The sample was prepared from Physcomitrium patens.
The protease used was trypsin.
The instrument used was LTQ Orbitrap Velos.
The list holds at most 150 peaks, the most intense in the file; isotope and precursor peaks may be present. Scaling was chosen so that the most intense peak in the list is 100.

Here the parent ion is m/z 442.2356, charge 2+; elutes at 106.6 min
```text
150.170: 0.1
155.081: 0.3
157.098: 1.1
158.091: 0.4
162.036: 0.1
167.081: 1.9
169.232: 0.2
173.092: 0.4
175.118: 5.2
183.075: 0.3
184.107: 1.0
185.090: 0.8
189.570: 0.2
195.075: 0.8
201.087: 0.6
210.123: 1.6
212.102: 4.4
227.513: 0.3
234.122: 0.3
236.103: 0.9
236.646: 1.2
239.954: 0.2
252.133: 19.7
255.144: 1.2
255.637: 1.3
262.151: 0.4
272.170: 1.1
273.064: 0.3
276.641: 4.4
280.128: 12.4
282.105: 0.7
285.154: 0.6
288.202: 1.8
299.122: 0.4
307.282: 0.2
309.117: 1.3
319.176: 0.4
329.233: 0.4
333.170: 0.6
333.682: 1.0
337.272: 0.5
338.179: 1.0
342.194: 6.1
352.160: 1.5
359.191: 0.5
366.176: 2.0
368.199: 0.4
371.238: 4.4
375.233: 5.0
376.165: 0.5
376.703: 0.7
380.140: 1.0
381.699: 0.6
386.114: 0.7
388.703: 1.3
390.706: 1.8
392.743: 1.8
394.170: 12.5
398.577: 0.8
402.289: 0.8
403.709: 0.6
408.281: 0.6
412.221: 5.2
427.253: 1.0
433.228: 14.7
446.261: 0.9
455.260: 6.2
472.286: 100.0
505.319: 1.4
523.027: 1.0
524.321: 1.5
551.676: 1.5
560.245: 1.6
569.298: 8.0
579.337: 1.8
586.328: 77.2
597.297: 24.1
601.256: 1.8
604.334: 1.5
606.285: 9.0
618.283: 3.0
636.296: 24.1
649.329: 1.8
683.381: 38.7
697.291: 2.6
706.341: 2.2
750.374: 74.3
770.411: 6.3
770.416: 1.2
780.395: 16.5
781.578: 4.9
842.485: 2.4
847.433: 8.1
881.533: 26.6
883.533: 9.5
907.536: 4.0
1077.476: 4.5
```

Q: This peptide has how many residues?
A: 8 residues in total.

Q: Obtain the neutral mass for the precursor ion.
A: A neutral mass of 882.457 Da follows from (m/z − 1.00728) × 2.

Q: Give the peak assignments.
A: 472.286 y4; 586.328 y5; 683.381 y6; 433.228 precursor-18^2; 394.170 b4-18; 280.128 b3-18; 569.298 y5-17; 455.260 y4-17; 342.194 y6^2; 175.118 y1; 375.233 y3; 212.102 internal PN; 167.081 internal SP-18; 288.202 y2; 236.646 y4^2; 770.416 y7; 184.107 internal PN-28; 333.682 y6-17^2; 185.090 internal SP; 376.703 y7-18^2; 201.087 b2; 285.154 y5-17^2; 158.091 y1-17; 173.092 a2; 183.075 b2-18

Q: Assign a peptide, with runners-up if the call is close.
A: {"(ac)-ASPNPSLR": 0.99}

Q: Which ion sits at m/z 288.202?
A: m/z 288.202: y2, the last 2 residues (LR), charge 1+.

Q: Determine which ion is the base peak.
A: At m/z 472.286 the ion is y4, which denotes the last 4 residues (PSLR), charge 1+.

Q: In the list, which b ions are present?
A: b2.

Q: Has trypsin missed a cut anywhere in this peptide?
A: Zero.